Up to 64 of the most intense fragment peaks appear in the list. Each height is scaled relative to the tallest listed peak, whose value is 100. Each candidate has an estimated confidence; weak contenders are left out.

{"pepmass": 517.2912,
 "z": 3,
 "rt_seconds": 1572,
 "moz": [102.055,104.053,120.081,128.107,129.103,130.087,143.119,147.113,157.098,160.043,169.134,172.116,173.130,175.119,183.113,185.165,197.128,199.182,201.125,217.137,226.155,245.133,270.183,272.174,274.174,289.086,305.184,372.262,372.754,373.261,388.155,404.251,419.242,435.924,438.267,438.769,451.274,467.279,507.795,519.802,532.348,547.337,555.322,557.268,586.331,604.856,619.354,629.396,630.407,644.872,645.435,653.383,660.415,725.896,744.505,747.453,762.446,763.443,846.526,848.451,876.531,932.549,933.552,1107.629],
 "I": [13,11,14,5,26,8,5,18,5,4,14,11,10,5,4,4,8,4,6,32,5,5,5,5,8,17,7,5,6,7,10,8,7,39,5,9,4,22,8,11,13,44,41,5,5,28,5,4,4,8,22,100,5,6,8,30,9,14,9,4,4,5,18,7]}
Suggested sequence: VTNQNFVSIPFRK
Estimated probability: 99%
Modifications: none
Chemical formula: C71H112N20O19
Calculated monoisotopic mass: 1548.8413 Da
Precursor mass error: +6.8 ppm
Matched intensity: 25%
Backbone bonds with an ion: 9 of 12
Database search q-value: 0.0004
Protein: Transposase, IS605 OrfB family, central region (SAMN02745219_00708, A0A1M6CPI9)
Residues whose order the peaks leave open: N3-Q4, P10-R12
Fragment annotation: y1 147.113; y4 547.337; y4^2 274.174; y5 660.415; y6 747.453; y7 846.526; y9 1107.629; y12^2 725.896; b2 201.125; b5 557.268; y1-H2O 129.103; y1-NH3 130.087; b2-H2O 183.113; a2 173.130; imm. F 120.081

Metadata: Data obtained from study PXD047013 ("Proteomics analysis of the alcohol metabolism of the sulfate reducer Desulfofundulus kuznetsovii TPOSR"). The origin of the sample is Desulfofundulus sp. TPOSR. The enzyme used for digestion was trypsin. Instrument used: Orbitrap Exploris 480. Fragmentation used: HCD.